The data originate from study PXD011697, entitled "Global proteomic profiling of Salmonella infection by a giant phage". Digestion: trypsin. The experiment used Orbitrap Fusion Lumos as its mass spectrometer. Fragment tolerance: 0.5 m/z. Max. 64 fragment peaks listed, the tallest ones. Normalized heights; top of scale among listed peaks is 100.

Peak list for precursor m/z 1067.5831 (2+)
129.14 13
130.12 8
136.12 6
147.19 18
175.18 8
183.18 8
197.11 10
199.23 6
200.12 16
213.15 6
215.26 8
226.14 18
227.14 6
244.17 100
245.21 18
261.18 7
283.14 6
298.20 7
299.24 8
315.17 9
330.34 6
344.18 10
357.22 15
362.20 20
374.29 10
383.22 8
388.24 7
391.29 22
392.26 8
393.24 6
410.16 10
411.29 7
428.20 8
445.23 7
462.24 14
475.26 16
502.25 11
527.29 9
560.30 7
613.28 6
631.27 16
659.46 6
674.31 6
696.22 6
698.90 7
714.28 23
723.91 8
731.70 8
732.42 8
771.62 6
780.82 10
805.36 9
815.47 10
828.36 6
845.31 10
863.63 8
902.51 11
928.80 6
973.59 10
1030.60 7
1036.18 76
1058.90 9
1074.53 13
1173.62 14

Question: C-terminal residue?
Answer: Residue: lysine (K).

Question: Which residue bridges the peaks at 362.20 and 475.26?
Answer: The peaks are 113.06 apart, matching leucine or isoleucine (L/I) with residue mass 113.08.

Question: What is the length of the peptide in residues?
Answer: The peptide has 19 residues.

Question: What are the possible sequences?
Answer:
#1 LTM(+15.99)LLTGTDNIRDVIAFPK (confidence 99%)

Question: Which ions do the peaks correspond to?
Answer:
mz,ion
129.14,y1-H2O
147.19,y1
197.11,b2-H2O
215.26,b2
226.14,y2-H2O
244.17,y2
344.18,b3-H2O
362.20,b3
374.29,y3-NH3
391.29,y3
392.26,y3 13C
445.23,y4-NH3
462.24,y4
475.26,b4
560.30,a5
674.31,y6
1058.90,p-H2O 2+

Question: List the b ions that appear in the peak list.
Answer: b2, b3 and b4.

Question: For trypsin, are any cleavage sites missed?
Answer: The missed-cleavage count is 1, with no cut after R12.

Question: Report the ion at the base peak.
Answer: The peak at m/z 244.17 belongs to y2, i.e. the last 2 residues (PK), charge 1+.